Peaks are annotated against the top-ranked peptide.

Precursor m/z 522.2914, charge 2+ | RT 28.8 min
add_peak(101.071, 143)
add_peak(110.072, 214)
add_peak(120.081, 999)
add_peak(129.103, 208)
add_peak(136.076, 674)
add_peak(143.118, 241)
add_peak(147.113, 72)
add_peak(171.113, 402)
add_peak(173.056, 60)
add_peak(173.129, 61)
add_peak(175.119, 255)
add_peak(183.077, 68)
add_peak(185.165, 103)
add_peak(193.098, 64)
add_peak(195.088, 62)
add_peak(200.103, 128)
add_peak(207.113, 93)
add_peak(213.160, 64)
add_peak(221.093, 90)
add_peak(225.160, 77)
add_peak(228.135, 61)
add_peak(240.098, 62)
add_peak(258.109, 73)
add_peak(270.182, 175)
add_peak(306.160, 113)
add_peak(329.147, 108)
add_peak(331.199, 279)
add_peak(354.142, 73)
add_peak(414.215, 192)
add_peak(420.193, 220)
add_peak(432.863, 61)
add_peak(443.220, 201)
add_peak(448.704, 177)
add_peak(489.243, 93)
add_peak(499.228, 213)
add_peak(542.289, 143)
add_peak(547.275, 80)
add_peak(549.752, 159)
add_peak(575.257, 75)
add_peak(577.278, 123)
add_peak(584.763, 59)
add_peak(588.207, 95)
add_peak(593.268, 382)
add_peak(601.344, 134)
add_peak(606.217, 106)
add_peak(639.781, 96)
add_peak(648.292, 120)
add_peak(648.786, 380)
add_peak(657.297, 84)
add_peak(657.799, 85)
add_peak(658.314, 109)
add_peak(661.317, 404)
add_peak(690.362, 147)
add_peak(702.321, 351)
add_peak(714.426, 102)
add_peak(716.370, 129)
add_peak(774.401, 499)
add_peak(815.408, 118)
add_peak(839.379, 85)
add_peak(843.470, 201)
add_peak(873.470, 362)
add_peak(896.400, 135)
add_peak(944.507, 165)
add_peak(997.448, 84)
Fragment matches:
y1	147.113
y3	331.199
y5	547.275
y6	661.317
y7	774.401
y8	873.470
y9	944.507
b2	171.113
b3	270.182
y1-H2O	129.103
a2	143.118
Sequences that fit:
1) VAVLNSEPSK	confident, 99%
Share of listed intensity explained: 26%
Cleavages seen: 7 of 9
Residues the ladder does not order: S6-E7, P8-S9
Likely interfering peptide: YGDGGSSFQSTTGHC(+57.02)VHMR/4 at m/z 521.72, with y1 175.119, b2 221.093, y2 306.160, y3 443.220, y4 542.289, y5 702.321, y6 839.379, y7 896.400, y8 997.448

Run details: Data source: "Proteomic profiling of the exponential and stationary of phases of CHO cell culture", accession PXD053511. Species of origin: Cricetulus griseus. Sample details: strain: CHO-K1GS (non-antibody producing); material: cell pellet; medium: CD FortiCHO with 4 mM L-glutamine; treatment: cycloheximide before harvest; dose: 100 µg/ml for 5 min; time: 96 h (exponential phase). The protein sample was treated with trypsin for digestion. Instrument: Orbitrap Eclipse, HCD.